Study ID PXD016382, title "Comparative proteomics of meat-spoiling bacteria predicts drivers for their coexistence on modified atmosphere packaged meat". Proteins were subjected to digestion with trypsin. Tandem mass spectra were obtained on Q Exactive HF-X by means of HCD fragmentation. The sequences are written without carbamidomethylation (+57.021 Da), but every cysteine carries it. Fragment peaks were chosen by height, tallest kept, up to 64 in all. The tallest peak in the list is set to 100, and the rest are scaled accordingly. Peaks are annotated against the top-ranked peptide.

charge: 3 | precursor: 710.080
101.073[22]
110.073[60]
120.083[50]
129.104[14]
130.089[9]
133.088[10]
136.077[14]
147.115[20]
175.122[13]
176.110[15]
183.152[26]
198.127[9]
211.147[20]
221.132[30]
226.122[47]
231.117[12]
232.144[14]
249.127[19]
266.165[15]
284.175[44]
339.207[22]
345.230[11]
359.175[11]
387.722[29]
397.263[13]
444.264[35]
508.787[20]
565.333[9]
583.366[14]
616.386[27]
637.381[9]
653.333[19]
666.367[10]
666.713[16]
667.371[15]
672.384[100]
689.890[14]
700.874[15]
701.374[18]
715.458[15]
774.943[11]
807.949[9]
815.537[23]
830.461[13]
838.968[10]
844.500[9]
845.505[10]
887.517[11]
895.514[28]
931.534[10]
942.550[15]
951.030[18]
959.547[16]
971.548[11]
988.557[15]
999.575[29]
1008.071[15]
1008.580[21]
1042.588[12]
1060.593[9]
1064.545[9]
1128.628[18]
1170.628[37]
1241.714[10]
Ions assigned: y18 3+ at 672.384, imm(H) at 110.073, y2 at 284.175, b8 2+ at 444.264, y9 at 999.575, y16 2+ at 895.514, a2 at 183.152, imm(Q) at 101.073, b3 at 339.207, y18 2+ M+1 at 1008.580, y1 at 147.115, b2 at 211.147, y10 at 1128.628, y17-NH3 2+ at 951.030, y17 2+ at 959.547, y2-H2O at 266.165, y18 2+ at 1008.071, y8 at 942.550, y1-H2O at 129.104, imm(Y) at 136.077, y5 at 583.366, y12 2+ at 689.890, y15-NH3 2+ at 830.461, y3 at 397.263, y14 2+ at 774.943, b8 at 887.517, y7 at 845.505, y15 2+ at 838.968, y11 at 1241.714, b6 at 637.381, b10 2+ at 565.333, y1-NH3 at 130.089, b15-H2O 2+ at 807.949
Candidate: IPQIQGIHLEGPYVSVIHK
Reliability: confident
PTMs: none
Formula: C99H158N26O26
Theoretical neutral mass: 2127.1841 Da
Intensity explained: 55%
Backbone bonds with an ion: 16 of 18
Measured neutral mass: 2127.218 Da
Residues the ladder does not order: Y13-V14, S15-V16